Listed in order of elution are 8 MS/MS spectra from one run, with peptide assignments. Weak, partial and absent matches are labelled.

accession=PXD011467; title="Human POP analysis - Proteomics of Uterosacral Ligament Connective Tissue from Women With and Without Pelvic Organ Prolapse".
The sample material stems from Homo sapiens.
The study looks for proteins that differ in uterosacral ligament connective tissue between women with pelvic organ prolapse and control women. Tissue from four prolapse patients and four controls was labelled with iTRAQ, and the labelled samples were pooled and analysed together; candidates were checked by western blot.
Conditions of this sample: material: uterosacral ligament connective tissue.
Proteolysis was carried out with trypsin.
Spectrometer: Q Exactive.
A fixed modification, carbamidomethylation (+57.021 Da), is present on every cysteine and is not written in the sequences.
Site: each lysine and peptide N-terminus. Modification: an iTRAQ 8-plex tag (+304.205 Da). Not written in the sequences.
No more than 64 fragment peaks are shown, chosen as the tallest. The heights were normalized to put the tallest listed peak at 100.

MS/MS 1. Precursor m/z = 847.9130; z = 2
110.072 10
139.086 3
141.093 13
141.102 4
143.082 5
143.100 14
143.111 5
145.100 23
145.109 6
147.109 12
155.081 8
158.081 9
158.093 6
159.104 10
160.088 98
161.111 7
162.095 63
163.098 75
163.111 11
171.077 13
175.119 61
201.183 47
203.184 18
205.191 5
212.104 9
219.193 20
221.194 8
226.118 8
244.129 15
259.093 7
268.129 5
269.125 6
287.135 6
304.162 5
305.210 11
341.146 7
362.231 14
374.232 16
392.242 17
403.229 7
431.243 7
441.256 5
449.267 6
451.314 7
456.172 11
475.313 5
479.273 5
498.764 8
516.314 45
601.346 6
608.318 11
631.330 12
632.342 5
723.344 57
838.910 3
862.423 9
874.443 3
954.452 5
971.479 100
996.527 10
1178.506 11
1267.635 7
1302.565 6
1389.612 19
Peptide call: SSEDPNEDIVER selected as M+1
P(correct): 99%
Could also be: nothing close
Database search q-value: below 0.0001
Source protein: Immunoglobulin J chain (JCHAIN, P01591)
Order taken from the database: N6-E7
Identified fragments:
110.072 10 unassigned
139.086 3 unassigned
141.093 13 unassigned
141.102 4 unassigned
143.082 5 unassigned
143.100 14 unassigned
143.111 5 unassigned
145.100 23 unassigned
145.109 6 unassigned
147.109 12 unassigned
155.081 8 unassigned
158.081 9 unassigned
158.093 6 y1-NH3
159.104 10 unassigned
160.088 98 unassigned
161.111 7 unassigned
162.095 63 unassigned
163.098 75 unassigned
163.111 11 unassigned
171.077 13 unassigned
175.119 61 y1
201.183 47 unassigned
203.184 18 unassigned
205.191 5 unassigned
212.104 9 unassigned
219.193 20 unassigned
221.194 8 unassigned
226.118 8 unassigned
244.129 15 unassigned
259.093 7 unassigned
268.129 5 unassigned
269.125 6 unassigned
287.135 6 y2-NH3
304.162 5 y2
305.210 11 whole tag
341.146 7 internal PNE
362.231 14 unassigned
374.232 16 unassigned
392.242 17 b1
403.229 7 y3
431.243 7 unassigned
441.256 5 unassigned
449.267 6 unassigned
451.314 7 unassigned
456.172 11 internal EDPN
475.313 5 unassigned
479.273 5 b2
498.764 8 unassigned
516.314 45 y4
601.346 6 unassigned
608.318 11 b3
631.330 12 y5
632.342 5 unassigned
723.344 57 b4
838.910 3 parent-NH3^2
862.423 9 unassigned
874.443 3 y7
954.452 5 y8-NH3
971.479 100 y8
996.527 10 unassigned
1178.506 11 b8
1267.635 7 unassigned
1302.565 6 y11
1389.612 19 unassigned

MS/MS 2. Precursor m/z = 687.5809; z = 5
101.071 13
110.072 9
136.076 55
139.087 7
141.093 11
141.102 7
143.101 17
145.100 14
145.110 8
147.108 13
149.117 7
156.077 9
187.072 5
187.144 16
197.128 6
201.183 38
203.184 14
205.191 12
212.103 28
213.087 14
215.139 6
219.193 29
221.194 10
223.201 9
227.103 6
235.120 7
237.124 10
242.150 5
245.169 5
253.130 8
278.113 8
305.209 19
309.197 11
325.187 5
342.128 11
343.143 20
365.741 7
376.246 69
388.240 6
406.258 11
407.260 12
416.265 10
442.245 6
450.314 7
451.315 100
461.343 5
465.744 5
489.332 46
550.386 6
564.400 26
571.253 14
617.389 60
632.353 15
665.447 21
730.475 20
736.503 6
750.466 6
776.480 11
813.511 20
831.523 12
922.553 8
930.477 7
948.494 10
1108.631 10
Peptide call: AIQLTYNPDESSKPNMIDAATLK selected as M+1
P(correct): 85%
Could also be: AIQLTYNPDESSKPN(deam)MIDAATLK (confidence 5%)
Either deamidation, or the instrument picked a heavier isotope.
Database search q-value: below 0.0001
Source protein: Fibrinogen gamma chain (FGG, P02679)
Order taken from the database: Y6-N7, P8-I17, D18-A20
Identified fragments for the first candidate:
101.071 13 Q immonium
110.072 9 unassigned
136.076 55 Y immonium
139.087 7 unassigned
141.093 11 unassigned
141.102 7 unassigned
143.101 17 unassigned
145.100 14 unassigned
145.110 8 unassigned
147.108 13 unassigned
149.117 7 unassigned
156.077 9 unassigned
187.072 5 internal DA
187.144 16 internal LT-CO
197.128 6 internal LT-H2O
201.183 38 unassigned
203.184 14 unassigned
205.191 12 unassigned
212.103 28 internal NP
213.087 14 internal PD
215.139 6 internal LT
219.193 29 unassigned
221.194 10 unassigned
223.201 9 unassigned
227.103 6 unassigned
235.120 7 unassigned
237.124 10 unassigned
242.150 5 internal IQ
245.169 5 unassigned
253.130 8 unassigned
278.113 8 internal YN
305.209 19 whole tag
309.197 11 unassigned
325.187 5 unassigned
342.128 11 internal PDE
343.143 20 internal PNM
365.741 7 unassigned
376.246 69 b1
388.240 6 unassigned
406.258 11 unassigned
407.260 12 unassigned
416.265 10 unassigned
442.245 6 unassigned
450.314 7 unassigned
451.315 100 y1
461.343 5 a2
465.744 5 unassigned
489.332 46 b2
550.386 6 unassigned
564.400 26 y2
571.253 14 internal PNMID
617.389 60 b3
632.353 15 y9-NH3^2
665.447 21 y3
730.475 20 b4
736.503 6 unassigned
750.466 6 unassigned
776.480 11 unassigned
813.511 20 b5-H2O
831.523 12 b5
922.553 8 y6
930.477 7 unassigned
948.494 10 internal PDESSK
1108.631 10 b7

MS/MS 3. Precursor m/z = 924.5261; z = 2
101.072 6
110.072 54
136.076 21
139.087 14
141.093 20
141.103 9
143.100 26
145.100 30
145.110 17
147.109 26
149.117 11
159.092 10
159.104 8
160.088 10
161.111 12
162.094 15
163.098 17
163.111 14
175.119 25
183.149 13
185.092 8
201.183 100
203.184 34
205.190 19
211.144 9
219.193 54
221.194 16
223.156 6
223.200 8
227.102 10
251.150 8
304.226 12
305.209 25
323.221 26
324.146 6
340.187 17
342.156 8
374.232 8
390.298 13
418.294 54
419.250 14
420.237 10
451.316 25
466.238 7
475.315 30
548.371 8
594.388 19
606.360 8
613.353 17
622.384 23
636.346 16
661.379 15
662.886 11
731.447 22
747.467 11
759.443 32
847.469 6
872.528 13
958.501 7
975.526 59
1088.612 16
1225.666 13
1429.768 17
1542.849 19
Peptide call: LGFHLPLEVAYQR selected as M+1
P(correct): 99%
Could also be: nothing close
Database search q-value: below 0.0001
Source protein: Plectin (PLEC, Q15149)
Order taken from the database: P6-E8, V9-A10, Y11-Q12
Identified fragments:
101.072 6 Q immonium
110.072 54 H immonium
136.076 21 Y immonium
139.087 14 unassigned
141.093 20 unassigned
141.103 9 unassigned
143.100 26 unassigned
145.100 30 unassigned
145.110 17 unassigned
147.109 26 unassigned
149.117 11 unassigned
159.092 10 unassigned
159.104 8 unassigned
160.088 10 unassigned
161.111 12 unassigned
162.094 15 unassigned
163.098 17 unassigned
163.111 14 unassigned
175.119 25 y1
183.149 13 unassigned
185.092 8 unassigned
201.183 100 unassigned
203.184 34 unassigned
205.190 19 unassigned
211.144 9 unassigned
219.193 54 unassigned
221.194 16 unassigned
223.156 6 unassigned
223.200 8 unassigned
227.102 10 unassigned
251.150 8 unassigned
304.226 12 unassigned
305.209 25 whole tag
323.221 26 unassigned
324.146 6 unassigned
340.187 17 internal PLE
342.156 8 internal GFH
374.232 8 unassigned
390.298 13 a1
418.294 54 b1
419.250 14 unassigned
420.237 10 unassigned
451.316 25 unassigned
466.238 7 y3
475.315 30 b2
548.371 8 unassigned
594.388 19 a3
606.360 8 b8^2
613.353 17 unassigned
622.384 23 b3
636.346 16 y5
661.379 15 unassigned
662.886 11 unassigned
731.447 22 a4
747.467 11 unassigned
759.443 32 b4
847.469 6 unassigned
872.528 13 b5
958.501 7 y8-NH3
975.526 59 y8
1088.612 16 y9
1225.666 13 y10
1429.768 17 y12
1542.849 19 unassigned

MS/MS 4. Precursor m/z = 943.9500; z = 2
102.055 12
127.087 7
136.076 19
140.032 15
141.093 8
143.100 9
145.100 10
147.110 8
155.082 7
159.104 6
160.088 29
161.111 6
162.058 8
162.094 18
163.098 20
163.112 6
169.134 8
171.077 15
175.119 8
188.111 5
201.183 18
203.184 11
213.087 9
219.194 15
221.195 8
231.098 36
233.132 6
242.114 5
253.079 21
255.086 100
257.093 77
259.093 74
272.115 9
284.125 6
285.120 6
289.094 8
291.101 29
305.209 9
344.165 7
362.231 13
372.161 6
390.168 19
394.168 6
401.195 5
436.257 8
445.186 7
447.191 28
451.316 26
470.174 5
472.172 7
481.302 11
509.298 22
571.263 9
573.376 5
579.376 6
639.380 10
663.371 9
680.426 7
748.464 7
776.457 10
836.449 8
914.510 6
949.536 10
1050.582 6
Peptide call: MVETALTPDACYPD
P(correct): 60%
Could also be: anything else (confidence 40%)
Identified fragments:
102.055 12 E immonium
127.087 7 unassigned
136.076 19 Y immonium
140.032 15 unassigned
141.093 8 unassigned
143.100 9 unassigned
145.100 10 unassigned
147.110 8 unassigned
155.082 7 unassigned
159.104 6 unassigned
160.088 29 unassigned
161.111 6 unassigned
162.058 8 unassigned
162.094 18 unassigned
163.098 20 unassigned
163.112 6 unassigned
169.134 8 unassigned
171.077 15 unassigned
175.119 8 unassigned
188.111 5 unassigned
201.183 18 unassigned
203.184 11 unassigned
213.087 9 y2-H2O
219.194 15 unassigned
221.195 8 unassigned
231.098 36 y2
233.132 6 unassigned
242.114 5 unassigned
253.079 21 unassigned
255.086 100 unassigned
257.093 77 unassigned
259.093 74 unassigned
272.115 9 unassigned
284.125 6 unassigned
285.120 6 unassigned
289.094 8 unassigned
291.101 29 unassigned
305.209 9 unassigned
344.165 7 unassigned
362.231 13 unassigned
372.161 6 unassigned
390.168 19 unassigned
394.168 6 y3
401.195 5 unassigned
436.257 8 b1
445.186 7 unassigned
447.191 28 unassigned
451.316 26 unassigned
470.174 5 unassigned
472.172 7 unassigned
481.302 11 unassigned
509.298 22 unassigned
571.263 9 unassigned
573.376 5 unassigned
579.376 6 unassigned
639.380 10 unassigned
663.371 9 unassigned
680.426 7 unassigned
748.464 7 unassigned
776.457 10 unassigned
836.449 8 b5
914.510 6 unassigned
949.536 10 b6
1050.582 6 b7

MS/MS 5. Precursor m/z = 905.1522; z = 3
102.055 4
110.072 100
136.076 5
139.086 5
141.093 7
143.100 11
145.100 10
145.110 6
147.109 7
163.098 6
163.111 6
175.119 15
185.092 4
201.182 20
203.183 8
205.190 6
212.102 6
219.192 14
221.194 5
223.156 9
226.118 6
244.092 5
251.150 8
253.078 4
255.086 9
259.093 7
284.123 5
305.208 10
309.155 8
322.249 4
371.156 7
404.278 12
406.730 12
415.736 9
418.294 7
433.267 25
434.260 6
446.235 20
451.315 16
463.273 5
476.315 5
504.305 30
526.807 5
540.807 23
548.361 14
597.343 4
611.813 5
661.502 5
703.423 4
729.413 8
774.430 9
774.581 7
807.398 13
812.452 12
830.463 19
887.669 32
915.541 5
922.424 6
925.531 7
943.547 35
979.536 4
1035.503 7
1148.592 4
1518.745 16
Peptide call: QAPQTIHLPSGEILDVFDAAER selected as M+2
P(correct): 99%
Could also be: nothing close
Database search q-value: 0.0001
Source protein: Cytoplasmic aconitate hydratase (ACO1, P21399)
Order taken from the database: P3-Q4, P9-E12, V16-D18, A19-E21
Identified fragments:
102.055 4 E immonium
110.072 100 H immonium
136.076 5 unassigned
139.086 5 unassigned
141.093 7 unassigned
143.100 11 unassigned
145.100 10 unassigned
145.110 6 unassigned
147.109 7 unassigned
163.098 6 unassigned
163.111 6 unassigned
175.119 15 y1
185.092 4 internal PS
201.182 20 unassigned
203.183 8 unassigned
205.190 6 unassigned
212.102 6 unassigned
219.192 14 unassigned
221.194 5 unassigned
223.156 9 internal IH-CO
226.118 6 internal PQ
244.092 5 unassigned
251.150 8 internal IH
253.078 4 unassigned
255.086 9 unassigned
259.093 7 unassigned
284.123 5 unassigned
305.208 10 unassigned
309.155 8 unassigned
322.249 4 unassigned
371.156 7 internal PSGE
404.278 12 unassigned
406.730 12 unassigned
415.736 9 unassigned
418.294 7 unassigned
433.267 25 b1
434.260 6 unassigned
446.235 20 y4
451.315 16 unassigned
463.273 5 unassigned
476.315 5 a2
504.305 30 b2
526.807 5 unassigned
540.807 23 b7^2
548.361 14 unassigned
597.343 4 b8^2
611.813 5 unassigned
661.502 5 unassigned
703.423 4 unassigned
729.413 8 b4
774.430 9 unassigned
774.581 7 unassigned
807.398 13 y7
812.452 12 b5-H2O
830.463 19 b5
887.669 32 unassigned
915.541 5 unassigned
922.424 6 y8
925.531 7 b6-H2O
943.547 35 b6
979.536 4 unassigned
1035.503 7 y9
1148.592 4 y10
1518.745 16 y14

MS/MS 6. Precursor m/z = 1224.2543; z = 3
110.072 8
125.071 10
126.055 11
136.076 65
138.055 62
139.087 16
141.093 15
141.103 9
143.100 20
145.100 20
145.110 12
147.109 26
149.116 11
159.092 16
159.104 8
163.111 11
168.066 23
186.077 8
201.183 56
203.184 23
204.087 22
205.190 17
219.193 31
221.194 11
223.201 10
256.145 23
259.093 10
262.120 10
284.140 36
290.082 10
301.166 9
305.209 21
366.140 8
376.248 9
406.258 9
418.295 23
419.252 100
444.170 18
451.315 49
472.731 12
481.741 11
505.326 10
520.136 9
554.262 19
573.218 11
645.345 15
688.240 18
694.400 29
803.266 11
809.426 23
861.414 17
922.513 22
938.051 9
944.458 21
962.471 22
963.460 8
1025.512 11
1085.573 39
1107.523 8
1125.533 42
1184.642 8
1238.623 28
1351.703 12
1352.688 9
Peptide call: NPETDTYILFNPWCEDDAVYLDNEK selected as M+1
P(correct): 90%
Could also be: NPETDTYILFN(deam)PWCEDDAVYLDNEK (confidence 5%)
Either deamidation, or the instrument picked a heavier isotope.
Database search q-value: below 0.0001
Source protein: Coagulation factor XIII A chain (F13A1, P00488)
Order taken from the database: P2-E3, T4-D5, F10-A18, N23-E24
Identified fragments for the first candidate:
110.072 8 unassigned
125.071 10 unassigned
126.055 11 unassigned
136.076 65 Y immonium
138.055 62 unassigned
139.087 16 unassigned
141.093 15 unassigned
141.103 9 unassigned
143.100 20 unassigned
145.100 20 unassigned
145.110 12 unassigned
147.109 26 unassigned
149.116 11 unassigned
159.092 16 W immonium
159.104 8 unassigned
163.111 11 unassigned
168.066 23 unassigned
186.077 8 unassigned
201.183 56 unassigned
203.184 23 unassigned
204.087 22 unassigned
205.190 17 unassigned
219.193 31 unassigned
221.194 11 unassigned
223.201 10 unassigned
256.145 23 internal PW-CO
259.093 10 unassigned
262.120 10 internal FN
284.140 36 internal PW
290.082 10 internal CE
301.166 9 unassigned
305.209 21 whole tag
366.140 8 unassigned
376.248 9 unassigned
406.258 9 unassigned
418.295 23 unassigned
419.252 100 b1
444.170 18 internal PWC
451.315 49 y1
472.731 12 unassigned
481.741 11 unassigned
505.326 10 unassigned
520.136 9 unassigned
554.262 19 unassigned
573.218 11 unassigned
645.345 15 b3
688.240 18 internal PWCED
694.400 29 y3
803.266 11 internal PWCEDD
809.426 23 y4
861.414 17 b5
922.513 22 y5
938.051 9 unassigned
944.458 21 b6-H2O
962.471 22 b6
963.460 8 unassigned
1025.512 11 unassigned
1085.573 39 y6
1107.523 8 b7-H2O
1125.533 42 b7
1184.642 8 y7
1238.623 28 b8
1351.703 12 b9
1352.688 9 y9-H2O

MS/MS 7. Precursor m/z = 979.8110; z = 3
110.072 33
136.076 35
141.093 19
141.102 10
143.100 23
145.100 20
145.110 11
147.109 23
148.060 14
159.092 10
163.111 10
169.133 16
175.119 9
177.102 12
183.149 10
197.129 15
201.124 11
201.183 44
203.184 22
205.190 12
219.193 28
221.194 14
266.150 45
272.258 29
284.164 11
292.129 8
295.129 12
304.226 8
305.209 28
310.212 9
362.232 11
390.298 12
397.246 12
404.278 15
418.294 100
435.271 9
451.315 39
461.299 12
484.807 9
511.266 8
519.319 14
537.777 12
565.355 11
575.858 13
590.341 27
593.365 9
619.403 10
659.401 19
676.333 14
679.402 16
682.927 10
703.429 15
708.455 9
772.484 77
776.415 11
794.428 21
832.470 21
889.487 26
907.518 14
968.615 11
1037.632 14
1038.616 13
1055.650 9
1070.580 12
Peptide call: GVEIEGPLSTETNWDIAHMISGFE selected as M+1
P(correct): 75%
Could also be: GVEIEGPLSTETN(deam)WDIAHMISGFE (confidence 10%); anything else (confidence 15%)
Either deamidation, or the instrument picked a heavier isotope.
Source protein: Proteasome subunit beta type-4 (PSMB4, P28070)
Identified fragments for the first candidate:
110.072 33 H immonium
136.076 35 unassigned
141.093 19 unassigned
141.102 10 unassigned
143.100 23 unassigned
145.100 20 unassigned
145.110 11 unassigned
147.109 23 unassigned
148.060 14 y1
159.092 10 W immonium
163.111 10 unassigned
169.133 16 unassigned
175.119 9 unassigned
177.102 12 unassigned
183.149 10 unassigned
197.129 15 unassigned
201.124 11 unassigned
201.183 44 unassigned
203.184 22 unassigned
205.190 12 unassigned
219.193 28 unassigned
221.194 14 unassigned
266.150 45 unassigned
272.258 29 unassigned
284.164 11 unassigned
292.129 8 unassigned
295.129 12 y2
304.226 8 unassigned
305.209 28 whole tag
310.212 9 unassigned
362.232 11 b1
390.298 12 unassigned
397.246 12 unassigned
404.278 15 unassigned
418.294 100 unassigned
435.271 9 unassigned
451.315 39 unassigned
461.299 12 b2
484.807 9 unassigned
511.266 8 unassigned
519.319 14 unassigned
537.777 12 unassigned
565.355 11 unassigned
575.858 13 unassigned
590.341 27 b3
593.365 9 unassigned
619.403 10 unassigned
659.401 19 unassigned
676.333 14 unassigned
679.402 16 unassigned
682.927 10 unassigned
703.429 15 b4
708.455 9 unassigned
772.484 77 unassigned
776.415 11 unassigned
794.428 21 unassigned
832.470 21 b5
889.487 26 b6
907.518 14 unassigned
968.615 11 unassigned
1037.632 14 unassigned
1038.616 13 unassigned
1055.650 9 unassigned
1070.580 12 unassigned

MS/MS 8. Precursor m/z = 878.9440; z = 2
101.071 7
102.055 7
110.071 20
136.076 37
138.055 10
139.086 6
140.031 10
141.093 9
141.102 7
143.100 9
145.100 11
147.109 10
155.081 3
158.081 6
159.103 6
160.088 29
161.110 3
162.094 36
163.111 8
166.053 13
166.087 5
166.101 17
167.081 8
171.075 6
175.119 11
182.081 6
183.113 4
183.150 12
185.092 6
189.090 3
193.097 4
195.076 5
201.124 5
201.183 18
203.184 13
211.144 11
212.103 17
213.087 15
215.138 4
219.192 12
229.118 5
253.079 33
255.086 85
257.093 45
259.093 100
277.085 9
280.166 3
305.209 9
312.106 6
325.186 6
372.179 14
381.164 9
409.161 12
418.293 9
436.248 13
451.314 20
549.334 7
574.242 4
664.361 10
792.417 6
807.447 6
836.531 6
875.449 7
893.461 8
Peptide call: MLDQTLLDLNEM(ox) selected as M+1
P(correct): 65%
Could also be: anything else (confidence 35%)
Identified fragments:
101.071 7 Q immonium
102.055 7 E immonium
110.071 20 unassigned
136.076 37 unassigned
138.055 10 unassigned
139.086 6 unassigned
140.031 10 unassigned
141.093 9 unassigned
141.102 7 unassigned
143.100 9 unassigned
145.100 11 unassigned
147.109 10 unassigned
155.081 3 unassigned
158.081 6 unassigned
159.103 6 unassigned
160.088 29 unassigned
161.110 3 unassigned
162.094 36 unassigned
163.111 8 unassigned
166.053 13 y1
166.087 5 unassigned
166.101 17 unassigned
167.081 8 unassigned
171.075 6 unassigned
175.119 11 unassigned
182.081 6 unassigned
183.113 4 unassigned
183.150 12 unassigned
185.092 6 unassigned
189.090 3 unassigned
193.097 4 unassigned
195.076 5 unassigned
201.124 5 unassigned
201.183 18 unassigned
203.184 13 unassigned
211.144 11 unassigned
212.103 17 unassigned
213.087 15 unassigned
215.138 4 unassigned
219.192 12 unassigned
229.118 5 unassigned
253.079 33 unassigned
255.086 85 unassigned
257.093 45 unassigned
259.093 100 unassigned
277.085 9 y2-H2O
280.166 3 unassigned
305.209 9 whole tag
312.106 6 unassigned
325.186 6 unassigned
372.179 14 unassigned
381.164 9 unassigned
409.161 12 unassigned
418.293 9 unassigned
436.248 13 b1
451.314 20 unassigned
549.334 7 b2
574.242 4 unassigned
664.361 10 b3
792.417 6 b4
807.447 6 unassigned
836.531 6 unassigned
875.449 7 b5-H2O
893.461 8 b5